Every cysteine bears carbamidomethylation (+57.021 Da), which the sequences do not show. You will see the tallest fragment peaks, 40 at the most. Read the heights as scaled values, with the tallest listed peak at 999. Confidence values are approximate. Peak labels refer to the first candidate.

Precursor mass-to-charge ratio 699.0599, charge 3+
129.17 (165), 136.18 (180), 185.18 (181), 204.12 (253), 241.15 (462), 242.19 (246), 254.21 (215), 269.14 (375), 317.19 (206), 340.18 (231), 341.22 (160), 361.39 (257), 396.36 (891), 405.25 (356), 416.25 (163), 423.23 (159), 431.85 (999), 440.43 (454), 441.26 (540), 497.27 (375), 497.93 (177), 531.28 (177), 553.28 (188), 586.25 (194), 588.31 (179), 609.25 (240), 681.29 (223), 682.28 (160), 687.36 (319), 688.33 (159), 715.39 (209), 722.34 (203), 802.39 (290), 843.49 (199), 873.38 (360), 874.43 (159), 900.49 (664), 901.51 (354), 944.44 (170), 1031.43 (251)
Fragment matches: 204.12 y2; 317.19 y3; 416.25 y4; 531.28 y5; 715.39 y7; 802.39 y8; 873.38 y9; 944.44 y10; 1031.43 y11; 687.36 y15^2+; 269.14 b2; 340.18 b3; 441.26 b4; 609.25 b6; 722.34 b7; 405.25 b8^2+; 497.27 b10^2+; 423.23 b4-18; 241.15 a2; 874.43 y9 isotope
Likeliest peptide: (+26.02)-EIATPAISALASAASALDVIGK (probable, 90%)
Mods: an acetaldehyde adduct on the N-terminus
Calculated mass: 2094.1572 Da
Error: +0.3 ppm
Share of listed intensity explained: 47%
Source protein: Uncharacterized protein (SPN3US_0053, G5DEE6)
Location: 314-335
Taxon: Salmonella phage
Order not fixed by the main ion series: E1-I2, P5-A6, A9-L10, A16-L17, G21-K22

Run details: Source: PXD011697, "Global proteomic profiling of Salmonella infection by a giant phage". The sample material stems from Salmonella phage SPN3US. The sample: material: cells; medium: M9CA medium with glucose. Proteins were digested with trypsin. What were the spectra measured on? Orbitrap Fusion Lumos. Fragment tolerance: 0.5 m/z.